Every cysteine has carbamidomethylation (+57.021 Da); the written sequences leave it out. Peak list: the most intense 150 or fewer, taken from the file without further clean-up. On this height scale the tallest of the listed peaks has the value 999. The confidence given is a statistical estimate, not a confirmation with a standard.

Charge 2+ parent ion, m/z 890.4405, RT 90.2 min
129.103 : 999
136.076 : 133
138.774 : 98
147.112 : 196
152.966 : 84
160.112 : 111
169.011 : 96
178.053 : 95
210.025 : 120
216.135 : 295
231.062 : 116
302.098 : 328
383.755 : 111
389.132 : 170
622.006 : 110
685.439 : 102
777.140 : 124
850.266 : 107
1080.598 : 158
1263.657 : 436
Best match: DDASKPVHLTAFMGYK 90%
Modified residues: none; Molecular formula: C80H122N20O24S; Calculated mass: 1778.8662 Da; Matched intensity: 60%; Measured neutral mass: 1778.866 Da; Residues the ladder does not order: P6-Y15
Peak labels: 129.10 [y1-18], 136.08 [imm(Y)], 147.11 [y1], 231.06 [b2], 302.10 [b3], 389.13 [b4], 1263.66 [y11]

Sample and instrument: The material is from Chlamydomonas reinhardtii. The study characterises the mitochondrial ribosome of the green alga Chlamydomonas reinhardtii by biochemistry, cryo-EM, cryo-ET and amiRNA knockdowns. Mitoribosomes were isolated from purified mitochondria by sucrose density gradients, and gradient fractions were analysed by nanoLC-MS/MS to identify their protein composition. Only one run is deposited here. Proteolysis was carried out with trypsin. Instrument used: Q Exactive.